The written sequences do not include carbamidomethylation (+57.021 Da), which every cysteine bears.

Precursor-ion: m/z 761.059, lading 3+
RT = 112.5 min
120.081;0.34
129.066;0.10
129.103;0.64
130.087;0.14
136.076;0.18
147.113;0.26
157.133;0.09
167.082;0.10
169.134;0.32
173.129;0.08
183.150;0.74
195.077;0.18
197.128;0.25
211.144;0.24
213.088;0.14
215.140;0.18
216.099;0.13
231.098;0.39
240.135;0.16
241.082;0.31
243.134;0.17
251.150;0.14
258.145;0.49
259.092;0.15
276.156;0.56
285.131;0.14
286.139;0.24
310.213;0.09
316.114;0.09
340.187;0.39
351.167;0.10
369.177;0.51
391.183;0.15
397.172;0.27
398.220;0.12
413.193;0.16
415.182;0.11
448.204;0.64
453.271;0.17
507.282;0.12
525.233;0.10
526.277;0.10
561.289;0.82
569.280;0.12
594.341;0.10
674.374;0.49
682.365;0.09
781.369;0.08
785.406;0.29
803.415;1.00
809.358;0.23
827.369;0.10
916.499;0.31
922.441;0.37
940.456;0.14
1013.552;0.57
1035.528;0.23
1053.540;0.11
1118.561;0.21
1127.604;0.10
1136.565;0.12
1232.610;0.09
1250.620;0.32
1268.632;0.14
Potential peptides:
1. EEGVQFHLLTNPIEILGDEK | very high
Modifications: none; Formula: C102H161N25O34; Calculated monoisotopic mass: 2280.1638 Da; Share of listed intensity explained: 82%; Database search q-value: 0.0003; Observed mass: 2280.155 Da; Order taken from the database: Q5-H7
Ions assigned:
mz,ion
147.113,y1
276.156,y2
391.183,y3
448.204,y4
561.289,y5
674.374,y6
803.415,y7
916.499,y8
1013.552,y9
507.282,y9²⁺
1127.604,y10
259.092,b2
316.114,b3
415.182,b4
827.369,b7
940.456,b8
1053.540,b9
1268.632,b11
129.103,y1-H2O
130.087,y1-NH3
258.145,y2-H2O
785.406,y7-H2O
241.082,b2-H2O
397.172,b4-H2O
525.233,b5-H2O
809.358,b7-H2O
922.441,b8-H2O
1035.528,b9-H2O
569.280,b10-NH3²⁺
1250.620,b11-H2O
231.098,a2
183.150,int. PI-CO
197.128,int. LT-H2O
211.144,int. PI
215.140,int. LT
216.099,int. TN
243.134,int. IE
251.150,int. HL
286.139,int. EGV
340.187,int. PIE
398.220,int. FHL
413.193,int. QFH
453.271,int. PIEI
526.277,int. QFHL
120.081,imm. F

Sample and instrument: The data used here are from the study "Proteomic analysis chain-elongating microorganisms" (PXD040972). The protease used was trypsin. Recorded with HCD fragmentation (instrument: Q Exactive).